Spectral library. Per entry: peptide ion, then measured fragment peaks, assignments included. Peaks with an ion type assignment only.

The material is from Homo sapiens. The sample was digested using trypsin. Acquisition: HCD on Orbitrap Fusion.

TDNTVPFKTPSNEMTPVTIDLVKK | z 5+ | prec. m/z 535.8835
<peaks>
129.102 53.2 "y1-H2O"
147.113 17.0 "y1"
169.133 56.0 "int(VP-CO)"
189.087 12.8 "a2"
197.128 24.4 "int(VP)"
198.087 17.9 "int(NT-H2O)"
216.098 53.7 "int(NT)"
217.082 18.5 "b2"
217.134 17.2 "int(PF-CO)"
245.128 11.7 "int(PF)"
275.208 24.4 "y2"
298.176 14.1 "int(TVP)"
313.115 11.5 "b3-H2O"
331.125 24.3 "b3"
338.218 16.5 "y9³⁺"
373.223 12.9 "int(PFK)"
374.277 12.0 "y3"
414.162 42.9 "b4-H2O"
432.173 75.6 "b4"
474.271 15.9 "int(PFKT)"
487.360 11.9 "y4"
506.823 100.0 "y9²⁺"
513.229 30.4 "b5-H2O"
531.241 17.0 "b5"
557.347 29.2 "y10²⁺"
602.388 24.7 "y5"
715.472 22.8 "y6"
816.519 80.6 "y7"
915.591 19.7 "y8"
1012.639 64.5 "y9"
1113.692 12.7 "y10"
</peaks>
Assignment confidence: 0.99

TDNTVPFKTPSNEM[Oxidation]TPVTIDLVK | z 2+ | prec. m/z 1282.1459
<peaks>
129.102 33.9 "y1-H2O"
147.113 19.3 "y1"
245.129 21.5 "int(PF)"
246.182 10.9 "y2"
331.125 13.8 "b3"
359.265 28.1 "y3"
373.224 77.8 "int(PFK)"
414.162 69.2 "b4-H2O"
432.173 67.1 "b4"
474.294 29.2 "y4"
503.248 23.5 "a5"
513.231 67.8 "b5-H2O"
526.288 15.6 "int(PVTID)"
531.242 31.0 "b5"
587.380 14.3 "y5"
688.426 23.8 "y6"
884.544 38.9 "y8"
985.035 39.2 "y18-CH4SO²⁺"
986.497 13.1 "b9-H2O"
1004.505 52.6 "b9"
1017.036 100.0 "y18²⁺"
1174.114 12.1 "y21²⁺"
1250.152 82.2 "precursor-CH4SO²⁺"
1273.648 20.9 "precursor-NH3²⁺"
1495.799 28.4 "y14-CH4SO"
1496.800 31.7 "y14-CH4SO+i"
1559.797 84.1 "y14"
1596.857 16.8 "y15-CH4SO"
1660.850 40.2 "y15"
1679.756 13.2 "b15"
1680.764 19.7 "b15+i"
1788.930 15.0 "y16"
1969.057 33.8 "y18-CH4SO"
2033.059 79.0 "y18"
</peaks>
Assignment confidence: 0.99

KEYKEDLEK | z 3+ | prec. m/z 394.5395
<peaks>
129.102 100.0 "y1-H2O"
130.086 29.4 "y1-NH3"
136.076 17.4 "imm Y"
147.113 34.3 "y1"
201.123 6.1 "int(DL-CO)"
229.119 4.1 "int(DL)"
240.134 13.0 "b2-H2O"
241.118 14.0 "b2-NH3"
245.076 4.2 "int(ED)"
258.144 18.1 "b2"
276.156 12.4 "y2"
292.165 5.4 "int(YK)"
331.164 3.6 "b5-NH3²⁺"
358.161 3.5 "int(EDL)"
388.677 7.8 "b6-NH3²⁺"
388.864 41.7 "precursor-NH3³⁺"
389.239 8.5 "y3"
397.189 4.0 "b6²⁺"
403.197 5.2 "b3-H2O"
404.181 5.9 "b3-NH3"
421.208 8.6 "b3"
462.737 11.0 "y7²⁺"
504.267 15.4 "y4"
509.248 3.9 "b8-H2O²⁺"
509.744 5.4 "b8-NH3²⁺"
518.254 22.1 "b8²⁺"
527.260 7.7 "y8²⁺"
615.295 8.4 "y5-H2O"
633.308 19.2 "y5"
761.410 12.4 "y6"
</peaks>
Assignment confidence: 0.99